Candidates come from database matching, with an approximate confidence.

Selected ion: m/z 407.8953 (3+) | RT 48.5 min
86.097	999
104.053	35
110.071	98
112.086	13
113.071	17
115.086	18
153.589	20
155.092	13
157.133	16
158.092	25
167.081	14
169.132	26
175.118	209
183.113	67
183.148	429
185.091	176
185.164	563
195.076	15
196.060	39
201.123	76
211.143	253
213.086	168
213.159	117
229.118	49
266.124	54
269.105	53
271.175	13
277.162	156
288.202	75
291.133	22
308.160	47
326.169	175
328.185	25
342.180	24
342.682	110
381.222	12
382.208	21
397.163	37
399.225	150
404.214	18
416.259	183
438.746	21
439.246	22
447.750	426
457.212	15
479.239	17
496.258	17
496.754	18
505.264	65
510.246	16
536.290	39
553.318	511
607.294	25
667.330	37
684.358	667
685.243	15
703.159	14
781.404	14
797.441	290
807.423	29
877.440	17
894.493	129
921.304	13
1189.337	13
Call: VLDPLMHQLR
ID confidence: near certain
PTMs: none; Molecular formula: C54H92N16O14S; Calculated monoisotopic mass: 1220.6700 Da; Precursor error: -4.8 ppm; Explained intensity: 92%; Backbone bonds with an ion: 8 of 9; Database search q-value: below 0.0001; Taxon: Nitrospira moscoviensis; Measured neutral mass: 1220.664 Da; Order taken from the database: V1-L2
Marked peaks: 86.097 immonium L/I, 104.053 immonium M, 110.071 immonium H, 112.086 immonium R-17, 158.092 y1-17, 175.118 y1, 183.148 int(PL-28), 185.091 int(DP-28), 185.164 a2, 201.123 int(LD-28), 211.143 int(PL), 213.086 int(DP), 213.159 b2, 229.118 int(LD), 266.124 int(HQ), 269.105 int(MH), 271.175 y2-17, 277.162 y4^2+, 288.202 y2, 326.169 int(LDP), 328.185 b3, 342.180 int(PLM), 342.682 y5^2+, 397.163 int(MHQ), 399.225 y6^2+, 416.259 y3, 447.750 y7^2+, 457.212 int(DPLM), 479.239 int(PLMH), 496.258 y8-18^2+, 496.754 y8-17^2+, 505.264 y8^2+, 510.246 int(LMHQ), 536.290 y4-17, 553.318 y4, 667.330 y5-17, 684.358 y5, 797.441 y6, 894.493 y7

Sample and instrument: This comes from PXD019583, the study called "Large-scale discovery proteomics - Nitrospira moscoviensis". Sample source (organism): Nitrospira moscoviensis. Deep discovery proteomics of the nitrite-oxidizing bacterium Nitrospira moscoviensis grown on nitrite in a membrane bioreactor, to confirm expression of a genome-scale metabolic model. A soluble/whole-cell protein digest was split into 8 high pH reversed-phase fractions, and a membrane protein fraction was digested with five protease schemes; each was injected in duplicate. Sample conditions: run type: fraction series; strain: M-1; genome: NZ_CP011801.1; material: cells; medium: NOB mineral salts medium with nitrite; setting: membrane bioreactor, steady state; extract: soluble protein fraction, high pH reversed-phase fractionated; fraction: high pH fraction 6. For digestion, trypsin was used. Instrument: Q Exactive.